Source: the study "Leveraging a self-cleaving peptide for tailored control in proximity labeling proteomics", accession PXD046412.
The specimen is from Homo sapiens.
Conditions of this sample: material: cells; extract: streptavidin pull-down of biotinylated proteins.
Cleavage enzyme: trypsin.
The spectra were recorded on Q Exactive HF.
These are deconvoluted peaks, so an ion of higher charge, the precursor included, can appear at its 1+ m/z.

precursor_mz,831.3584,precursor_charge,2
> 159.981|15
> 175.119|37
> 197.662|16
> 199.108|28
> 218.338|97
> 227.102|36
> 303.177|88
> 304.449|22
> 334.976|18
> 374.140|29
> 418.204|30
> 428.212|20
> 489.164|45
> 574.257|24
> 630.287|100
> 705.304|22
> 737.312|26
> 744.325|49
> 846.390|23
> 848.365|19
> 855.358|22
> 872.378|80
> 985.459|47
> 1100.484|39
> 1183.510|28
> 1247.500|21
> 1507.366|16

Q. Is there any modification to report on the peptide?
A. Yes. Modification entry: oxidation on M5.

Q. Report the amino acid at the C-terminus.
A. Arginine, symbol R.

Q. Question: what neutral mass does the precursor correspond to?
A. From (m/z − 1.00728) × 2 we get 1660.702 Da.

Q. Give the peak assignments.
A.
175.119  y1+
199.108  internal PE-CO
227.102  internal PE
303.177  y3+
374.140  internal PEM[+15.9949]
418.204  y4+
489.164  internal PEM[+15.9949]D
630.287  y6+
737.312  y13++
744.325  y7+
855.358  y8-NH3+
872.378  y8+
985.459  y9+
1100.484  y10+

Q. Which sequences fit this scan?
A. TSPEM[+15.9949]DIQNPDDGAR (confidence 99%)